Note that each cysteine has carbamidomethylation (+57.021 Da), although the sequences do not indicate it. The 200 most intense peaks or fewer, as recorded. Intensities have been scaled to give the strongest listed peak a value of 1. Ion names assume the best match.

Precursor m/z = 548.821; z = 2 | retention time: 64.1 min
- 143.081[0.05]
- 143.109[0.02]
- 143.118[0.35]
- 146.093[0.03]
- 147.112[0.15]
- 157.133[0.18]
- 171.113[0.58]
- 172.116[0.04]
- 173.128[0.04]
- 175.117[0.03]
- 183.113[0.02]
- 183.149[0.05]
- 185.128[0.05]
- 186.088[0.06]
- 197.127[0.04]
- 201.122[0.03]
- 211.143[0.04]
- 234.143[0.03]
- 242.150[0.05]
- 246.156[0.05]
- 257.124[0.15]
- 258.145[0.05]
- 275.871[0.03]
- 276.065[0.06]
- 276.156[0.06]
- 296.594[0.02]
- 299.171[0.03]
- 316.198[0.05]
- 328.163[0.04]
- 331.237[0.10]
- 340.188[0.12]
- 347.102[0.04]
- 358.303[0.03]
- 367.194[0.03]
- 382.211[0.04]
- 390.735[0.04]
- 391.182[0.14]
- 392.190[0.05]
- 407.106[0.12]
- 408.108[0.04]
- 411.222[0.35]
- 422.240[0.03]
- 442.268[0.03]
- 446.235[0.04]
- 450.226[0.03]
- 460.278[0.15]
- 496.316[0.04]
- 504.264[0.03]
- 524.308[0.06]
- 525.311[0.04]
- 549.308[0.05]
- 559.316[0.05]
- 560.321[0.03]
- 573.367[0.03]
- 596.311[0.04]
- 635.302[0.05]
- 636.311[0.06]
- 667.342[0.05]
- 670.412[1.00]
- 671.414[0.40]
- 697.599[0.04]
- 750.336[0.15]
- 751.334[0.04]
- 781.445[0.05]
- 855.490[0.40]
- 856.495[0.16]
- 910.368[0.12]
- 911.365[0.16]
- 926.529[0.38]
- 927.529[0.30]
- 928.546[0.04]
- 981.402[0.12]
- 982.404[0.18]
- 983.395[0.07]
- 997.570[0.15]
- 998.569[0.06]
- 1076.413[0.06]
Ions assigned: 143.081 = internal AA; 143.118 = a2; 147.112 = y1; 171.113 = b2; 172.116 = b2 iso1; 183.149 = internal PI-CO; 186.088 = internal GQ; 211.143 = internal PI; 242.150 = b3; 257.124 = internal AGQ; 299.171 = b4; 328.163 = internal AAGQ; 331.237 = y3; 340.188 = internal PIE; 390.735 = y7-H2O++; 411.222 = internal PIEA; 442.268 = y4-H2O; 460.278 = y4; 524.308 = internal PIEAI; 525.311 = internal PIEAI iso1; 573.367 = y5; 670.412 = y6; 671.414 = y6 iso1; 781.445 = y7-NH3; 855.490 = y8; 856.495 = y8 iso1; 926.529 = y9; 927.529 = y9 iso1; 997.570 = y10; 998.569 = y10 iso1
Suggested sequence: VAAGQPIEAIK, near certain
PTMs: none | Elemental formula: C49H85N13O15 | Intensity explained: 66% | Cleavages seen: 9 of 10 | Taxon: Bdellovibrio bacteriovorus | Precursor neutral mass: 1095.627 Da
Looks chimeric with: IACDMIDEK, charge 2, m/z 547.75; its peaks: 185.128 = b2; 276.156 = y2; 391.182 = y3; 504.264 = y4; 635.302 = y5; 750.336 = y6; 910.368 = y7; 981.402 = y8

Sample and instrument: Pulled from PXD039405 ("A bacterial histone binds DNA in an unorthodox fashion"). Sample conditions: organism: Bdellovibrio bacteriovorus; material: cells; extract: whole cell extract; method: Q Exactive, HCD, 120 min gradient. The peptides come from proteins digested with trypsin. Fragmented using HCD.